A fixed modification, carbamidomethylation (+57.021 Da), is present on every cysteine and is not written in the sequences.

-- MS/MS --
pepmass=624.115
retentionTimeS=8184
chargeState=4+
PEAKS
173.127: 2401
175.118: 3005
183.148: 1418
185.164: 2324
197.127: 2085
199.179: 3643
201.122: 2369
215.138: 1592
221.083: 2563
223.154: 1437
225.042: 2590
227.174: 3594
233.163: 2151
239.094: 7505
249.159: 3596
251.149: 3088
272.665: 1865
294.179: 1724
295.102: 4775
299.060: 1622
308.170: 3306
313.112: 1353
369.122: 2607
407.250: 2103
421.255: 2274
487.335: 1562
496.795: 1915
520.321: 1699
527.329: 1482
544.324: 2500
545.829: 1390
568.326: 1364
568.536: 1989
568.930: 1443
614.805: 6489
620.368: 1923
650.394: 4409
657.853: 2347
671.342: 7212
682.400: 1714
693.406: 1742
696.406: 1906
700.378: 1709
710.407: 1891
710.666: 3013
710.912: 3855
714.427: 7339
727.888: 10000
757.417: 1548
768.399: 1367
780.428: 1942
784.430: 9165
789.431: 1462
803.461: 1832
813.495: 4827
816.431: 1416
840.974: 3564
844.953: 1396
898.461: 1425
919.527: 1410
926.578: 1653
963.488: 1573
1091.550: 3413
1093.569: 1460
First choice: SSETRAIAFQHLLLLVGLHIFK (near certain)
Elemental formula: C117H189N31O29
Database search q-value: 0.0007
Protein: Myb-binding protein 1A (Mybbp1a, Q7TPV4)
Taxon: Mus musculus
Order not shown by the fragments: S1-F9, G17-L18, H19-I20, F21-K22
Peak annotations:
294.179: y2
544.324: y4
272.665: y4++
714.427: y6
813.495: y7
407.250: y7++
926.578: y8
963.488: b9
1091.550: b10
614.805: b11++
671.342: b12++
727.888: b13++
784.430: b14++
840.974: b15++
308.170: int(GLH)
421.255: int(GLHI)

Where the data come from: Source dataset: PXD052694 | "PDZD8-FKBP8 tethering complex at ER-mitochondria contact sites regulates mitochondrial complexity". The specimen is from Mus musculus. Recorded for this sample: strain: Neuro2a; material: cells; genotype: Pdzd8-V5-TurboID knock-in; treatment: biotin; dose: 50 µM; time: 30 min; medium: DMEM complete; extract: streptavidin-enriched biotinylated peptides. Peptides were produced with trypsin as the protease. Instrument: Q Exactive.